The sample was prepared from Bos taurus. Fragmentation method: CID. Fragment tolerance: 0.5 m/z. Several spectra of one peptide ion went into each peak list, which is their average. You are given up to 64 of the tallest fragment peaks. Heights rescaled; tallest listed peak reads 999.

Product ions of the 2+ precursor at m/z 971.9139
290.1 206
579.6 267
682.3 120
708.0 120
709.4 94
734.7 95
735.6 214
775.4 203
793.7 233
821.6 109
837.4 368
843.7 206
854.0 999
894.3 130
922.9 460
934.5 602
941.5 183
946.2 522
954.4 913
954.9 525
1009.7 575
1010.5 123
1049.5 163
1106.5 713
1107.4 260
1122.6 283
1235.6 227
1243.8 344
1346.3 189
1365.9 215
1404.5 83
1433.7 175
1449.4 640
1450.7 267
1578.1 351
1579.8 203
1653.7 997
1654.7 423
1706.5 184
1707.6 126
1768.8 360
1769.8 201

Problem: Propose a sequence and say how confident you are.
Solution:
1) VHKECCHGDLLECADDR (very strong)

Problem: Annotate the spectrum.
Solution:
mz,ion
854.0,y15^2+
1653.7,b15
1106.5,y10
1449.4,y13
934.5,y8
1654.7,b15 isotope
837.4,b7
1768.8,b16
1243.8,y11
1122.6,b10
1450.7,b13-17
1107.4,y10 isotope
1235.6,b11
290.1,y2
1769.8,b16 isotope
1706.5,y15
1049.5,y9
894.3,b8
1707.6,y15 isotope
682.3,b6-18
821.6,y7
734.7,b13^2+